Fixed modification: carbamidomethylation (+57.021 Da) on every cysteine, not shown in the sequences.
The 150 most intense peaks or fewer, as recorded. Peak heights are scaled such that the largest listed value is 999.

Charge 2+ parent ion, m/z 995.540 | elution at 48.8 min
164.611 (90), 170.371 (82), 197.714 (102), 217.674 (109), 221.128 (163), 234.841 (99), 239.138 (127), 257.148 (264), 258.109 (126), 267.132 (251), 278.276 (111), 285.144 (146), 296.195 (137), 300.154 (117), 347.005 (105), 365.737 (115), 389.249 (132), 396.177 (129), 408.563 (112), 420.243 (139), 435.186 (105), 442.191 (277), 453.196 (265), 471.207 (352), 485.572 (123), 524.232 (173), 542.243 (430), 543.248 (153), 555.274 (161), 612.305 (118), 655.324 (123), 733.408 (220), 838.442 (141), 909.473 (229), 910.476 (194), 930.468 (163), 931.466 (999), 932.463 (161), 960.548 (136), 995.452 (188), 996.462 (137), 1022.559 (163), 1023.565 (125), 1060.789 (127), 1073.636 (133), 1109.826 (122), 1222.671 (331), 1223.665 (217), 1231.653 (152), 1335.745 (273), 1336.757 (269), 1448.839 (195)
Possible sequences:
1. [+42.0106]-ELEGAIISLIAQSSFNKK	very likely
PTMs: acetylation on the N-terminus
Chemical formula: C89H148N22O29
Monoisotopic mass: 1989.0783 Da
Backbone bonds with an ion: 9 of 17
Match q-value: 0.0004
Protein match: Chromosomal replication initiator protein DnaA (dnaA, A5FP28)
Protein positions: 343-360
Organism: Flavobacterium johnsoniae
Observed mass: 1989.065 Da
Fragment annotation: 257.15 a2, 258.11 int. EGA, 267.13 b2-H2O, 285.14 b2, 300.15 int. LEG, 389.25 y3, 396.18 b3-H2O, 453.20 b4-H2O, 471.21 b4, 524.23 b5-H2O, 542.24 b5, 543.25 b5 13C, 655.32 b6, 838.44 y7, 909.47 y8, 910.48 y8 13C, 1022.56 y9, 1023.57 y9 13C, 1222.67 y11, 1223.67 y11 13C, 1335.75 y12, 1336.76 y12 13C, 1448.84 y13

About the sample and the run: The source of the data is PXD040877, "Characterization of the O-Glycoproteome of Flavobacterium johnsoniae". The sample was sourced from Flavobacterium johnsoniae UW101. Sample conditions: strain: UW101; material: soluble fraction; extract: SDS-PAGE gel bands, trypsin digest. Digestion protease: trypsin. Note that the instrument was Orbitrap Fusion Lumos.